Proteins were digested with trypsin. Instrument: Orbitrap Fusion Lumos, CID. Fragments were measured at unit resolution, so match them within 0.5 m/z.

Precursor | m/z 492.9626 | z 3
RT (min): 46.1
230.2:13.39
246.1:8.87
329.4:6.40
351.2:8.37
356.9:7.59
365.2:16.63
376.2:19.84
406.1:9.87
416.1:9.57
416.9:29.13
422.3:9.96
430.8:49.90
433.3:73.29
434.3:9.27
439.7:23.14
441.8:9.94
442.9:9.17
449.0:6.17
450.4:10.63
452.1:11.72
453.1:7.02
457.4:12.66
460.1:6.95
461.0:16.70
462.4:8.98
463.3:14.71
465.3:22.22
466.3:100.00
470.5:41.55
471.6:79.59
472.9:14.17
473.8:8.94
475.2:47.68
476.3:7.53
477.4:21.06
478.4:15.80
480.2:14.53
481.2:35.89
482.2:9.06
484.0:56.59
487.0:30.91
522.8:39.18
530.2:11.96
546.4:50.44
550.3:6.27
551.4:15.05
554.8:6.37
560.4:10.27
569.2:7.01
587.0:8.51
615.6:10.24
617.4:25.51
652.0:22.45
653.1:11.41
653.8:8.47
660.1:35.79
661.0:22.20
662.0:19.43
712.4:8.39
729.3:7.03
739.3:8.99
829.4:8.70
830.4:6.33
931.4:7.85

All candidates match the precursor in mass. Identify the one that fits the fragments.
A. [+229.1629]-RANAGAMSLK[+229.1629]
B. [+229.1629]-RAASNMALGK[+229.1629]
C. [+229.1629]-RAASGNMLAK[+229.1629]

The answer is B. b and y ions that find a matching peak: 4 for A, 14 for B and 7 for C.

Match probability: 99%
Peak annotations:
365.2 → b(5)^2
376.2 → y(1)
430.8 → b(6)^2
433.3 → y(2)
434.3 → y(2) M+1
457.4 → b(2) or b(7)-18^2
466.3 → b(7)^2
475.2 → y(7)^2
487.0 → parent-18^3
522.8 → b(8)^2
546.4 → y(3)
551.4 → b(9)^2
617.4 → y(4)
729.3 → b(5)
931.4 → b(7)